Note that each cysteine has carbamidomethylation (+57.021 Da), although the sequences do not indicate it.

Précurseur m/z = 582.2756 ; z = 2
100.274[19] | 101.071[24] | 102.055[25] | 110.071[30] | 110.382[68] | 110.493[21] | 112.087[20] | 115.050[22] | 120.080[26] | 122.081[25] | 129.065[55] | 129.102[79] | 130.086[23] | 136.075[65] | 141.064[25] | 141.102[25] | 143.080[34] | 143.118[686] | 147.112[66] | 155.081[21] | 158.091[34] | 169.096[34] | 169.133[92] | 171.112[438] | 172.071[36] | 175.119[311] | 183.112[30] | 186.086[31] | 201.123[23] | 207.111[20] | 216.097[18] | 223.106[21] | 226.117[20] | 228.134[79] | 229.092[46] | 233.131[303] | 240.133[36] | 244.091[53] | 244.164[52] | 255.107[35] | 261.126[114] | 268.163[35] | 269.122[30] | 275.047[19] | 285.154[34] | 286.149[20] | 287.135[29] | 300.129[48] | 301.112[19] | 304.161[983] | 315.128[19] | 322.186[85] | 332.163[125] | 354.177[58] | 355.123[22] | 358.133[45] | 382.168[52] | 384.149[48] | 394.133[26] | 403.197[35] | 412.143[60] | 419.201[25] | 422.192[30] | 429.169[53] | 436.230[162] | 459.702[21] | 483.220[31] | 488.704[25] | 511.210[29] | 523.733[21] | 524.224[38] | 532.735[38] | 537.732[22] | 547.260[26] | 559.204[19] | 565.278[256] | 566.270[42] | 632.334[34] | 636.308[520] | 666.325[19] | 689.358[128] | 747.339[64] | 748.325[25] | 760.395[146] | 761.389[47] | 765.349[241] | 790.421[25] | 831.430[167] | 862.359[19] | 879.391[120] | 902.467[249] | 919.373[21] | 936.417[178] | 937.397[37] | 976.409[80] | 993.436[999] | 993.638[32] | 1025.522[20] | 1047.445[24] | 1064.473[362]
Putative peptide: VAGGNEAENFR
How sure: 0.99
Lower-ranked matches: nothing close
Modifications: none
Elemental formula: C48H74N16O18
Precursor error: -0.0 ppm
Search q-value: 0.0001
Protein: UMP-CMP kinase (AXG93_2265s1060, A0A176WCD6)
Position in protein: 354-364
Taxon: Marchantia polymorpha
Measured neutral mass: 1162.537 Da
Peaks accounted for: internal AG-CO at 101.07, imm E at 102.06, imm R-NH3 at 112.09, internal GG at 115.05, imm F at 120.08, internal AG at 129.07, a2 at 143.12, y1-NH3 at 158.09, b2 at 171.11, internal GN at 172.07, y1 at 175.12, internal AGG at 186.09, internal NE-CO at 216.10, b3 at 228.13, internal GGN at 229.09, internal NE at 244.09, b4 at 285.15, internal AGGN at 300.13, internal GNE at 301.11, internal NEA at 315.13, y2 at 322.19, internal GGNE at 358.13, b5-NH3 at 382.17, y3-NH3 at 419.20, y3 at 436.23, y8-H2O++ at 459.70, y9-NH3++ at 488.70, b6-NH3 at 511.21, y10-H2O++ at 523.73, y10-NH3++ at 524.22, y10++ at 532.74, y4-H2O at 547.26, y4 at 565.28, y5 at 636.31, y6-H2O at 747.34, y6-NH3 at 748.33, y6 at 765.35, y7-NH3 at 862.36, y7 at 879.39, y8 at 936.42, y9-NH3 at 976.41, y9 at 993.44, y10-NH3 at 1047.45, y10 at 1064.47

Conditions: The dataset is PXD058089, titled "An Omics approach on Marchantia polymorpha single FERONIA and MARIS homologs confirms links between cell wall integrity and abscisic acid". Taxonomy: Marchantia polymorpha. Sample conditions: run type: fraction series; material: thallus with rhizoids; pooled conditions: Tak-1, Tak-2, Mpfer-1, Mpmri-1; extract: strong cation exchange fractionation; fraction: SCX fraction 6. The enzyme used for digestion was trypsin. Fragment spectra were generated by HCD and measured on Q Exactive Plus.